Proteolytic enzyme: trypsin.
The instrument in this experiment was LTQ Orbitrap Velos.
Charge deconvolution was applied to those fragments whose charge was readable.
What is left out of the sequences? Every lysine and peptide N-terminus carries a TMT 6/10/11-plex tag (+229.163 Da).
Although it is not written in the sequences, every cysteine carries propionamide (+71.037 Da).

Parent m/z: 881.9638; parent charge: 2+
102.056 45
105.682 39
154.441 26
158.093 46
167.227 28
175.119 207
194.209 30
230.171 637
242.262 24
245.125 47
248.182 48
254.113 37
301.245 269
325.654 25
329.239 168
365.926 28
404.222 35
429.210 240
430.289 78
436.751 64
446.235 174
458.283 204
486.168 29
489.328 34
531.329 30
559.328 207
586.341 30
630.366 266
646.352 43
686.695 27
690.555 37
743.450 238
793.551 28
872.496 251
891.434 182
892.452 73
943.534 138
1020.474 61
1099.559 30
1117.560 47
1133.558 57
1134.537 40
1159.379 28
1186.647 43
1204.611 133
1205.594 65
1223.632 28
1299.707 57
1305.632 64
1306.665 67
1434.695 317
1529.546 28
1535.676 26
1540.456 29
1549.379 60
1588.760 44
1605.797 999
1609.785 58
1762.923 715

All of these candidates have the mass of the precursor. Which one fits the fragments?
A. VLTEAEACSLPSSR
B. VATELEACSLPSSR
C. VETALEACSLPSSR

Choice C, VETALEACSLPSSR. The counts of b and y ions that match are 13 for A, 15 for B and 17 for C.

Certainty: 99%
Fragment assignments:
E immonium 102.056
y1-17 158.093
y1 175.119
cleaved tag 230.171
y2-17 245.125
a1 301.245
b1 329.239
y4-17 429.210
a2 430.289
y4 446.235
b2 458.283
a3 531.329
b3 559.328
b4 630.366
y6 646.352
b5 743.450
b6 872.496
y8 891.434
b7 943.534
y9 1020.474
b8-18 1099.559
b8 1117.560
y10 1133.558
b9 1204.611
y12 1305.632
y13 1434.695
precursor 1762.923